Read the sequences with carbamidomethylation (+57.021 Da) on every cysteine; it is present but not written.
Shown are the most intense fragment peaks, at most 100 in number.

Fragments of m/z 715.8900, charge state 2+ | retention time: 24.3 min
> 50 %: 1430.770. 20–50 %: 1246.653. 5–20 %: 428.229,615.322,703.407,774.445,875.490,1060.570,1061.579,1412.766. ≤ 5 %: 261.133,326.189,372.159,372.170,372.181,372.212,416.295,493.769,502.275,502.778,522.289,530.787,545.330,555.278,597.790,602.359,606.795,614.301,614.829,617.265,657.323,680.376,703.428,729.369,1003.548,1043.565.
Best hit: AIWGQTATGELKR, high
Molecular formula: C63H103N19O19 | Calculated monoisotopic mass: 1429.7678 Da | Error: -1.6 ppm | Explained intensity: 83% | Bond coverage: 10 of 12 | Protein: TonB-dependent receptor (CCNA_01859, A0A0H3C8C8) | Protein positions: 502-514 | Neutral mass: 1429.765 Da | Order not fixed by the main ion series: L11-R13
Identified fragments: 416.295 = y(3); 428.229 = b(4); 493.769 = y(9)-NH3^2+; 502.275 = y(9)^2+; 530.787 = y(10)^2+; 545.330 = y(4); 602.359 = y(5); 614.829 = y(11)-H2O^2+; 615.322 = y(11)-NH3^2+; 657.323 = b(6); 680.376 = y(12)^2+; 703.407 = y(6); 774.445 = y(7); 875.490 = y(8); 1003.548 = y(9); 1060.570 = y(10); 1246.653 = y(11); 1430.770 = parent

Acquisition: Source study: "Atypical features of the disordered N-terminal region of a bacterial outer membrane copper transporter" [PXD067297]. organism=Caulobacter vibrioides NA1000. The sample: strain: NA1000; medium: PYE. Protease for the digest: trypsin. Which instrument? timsTOF Pro.